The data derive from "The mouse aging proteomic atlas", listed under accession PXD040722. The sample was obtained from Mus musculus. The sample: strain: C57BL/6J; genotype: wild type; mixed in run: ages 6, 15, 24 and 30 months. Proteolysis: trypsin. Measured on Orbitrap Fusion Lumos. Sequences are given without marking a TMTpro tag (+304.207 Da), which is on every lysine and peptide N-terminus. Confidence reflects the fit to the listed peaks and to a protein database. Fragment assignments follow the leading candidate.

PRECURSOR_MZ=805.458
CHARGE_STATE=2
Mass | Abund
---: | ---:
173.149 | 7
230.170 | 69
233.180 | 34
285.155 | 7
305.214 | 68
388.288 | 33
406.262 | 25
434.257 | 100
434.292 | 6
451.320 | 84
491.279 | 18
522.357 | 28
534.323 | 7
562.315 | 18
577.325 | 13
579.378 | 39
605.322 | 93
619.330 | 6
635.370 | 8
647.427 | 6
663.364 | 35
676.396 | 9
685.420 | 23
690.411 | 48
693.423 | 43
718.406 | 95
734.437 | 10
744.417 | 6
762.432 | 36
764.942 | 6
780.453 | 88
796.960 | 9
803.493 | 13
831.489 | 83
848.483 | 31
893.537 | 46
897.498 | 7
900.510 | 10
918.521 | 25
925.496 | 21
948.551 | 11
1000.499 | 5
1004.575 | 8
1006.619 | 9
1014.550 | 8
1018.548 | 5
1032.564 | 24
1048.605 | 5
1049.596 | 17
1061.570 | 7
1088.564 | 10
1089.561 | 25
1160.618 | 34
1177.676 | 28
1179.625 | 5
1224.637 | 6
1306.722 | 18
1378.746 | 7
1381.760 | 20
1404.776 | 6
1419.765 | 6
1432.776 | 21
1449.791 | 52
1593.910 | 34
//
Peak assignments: y1 451.320, y2 522.357, y3 685.420, y4 848.483, y6 1048.605, b1 434.257, b2 562.315, b3 663.364, b4 762.432, b5 925.496, b6 1088.564, y1-NH3 434.292, b4-H2O 744.417, a1 406.262, a2 534.323, a3 635.370, a4 734.437, a5 897.498, cleaved tag 305.214
Peptide call: EQTVYYAK 99%
Mods: only the fixed ones | Formula: C62[13C]14H118N12[15N]4O21 | Theoretical neutral mass: 1608.9009 Da | Bond coverage: 7 of 7 | Source protein: Mitochondrial-processing peptidase subunit beta (Pmpcb, Q9CXT8) | Taxon: Mus musculus | Observed mass: 1608.901 Da | Residues the ladder does not order: none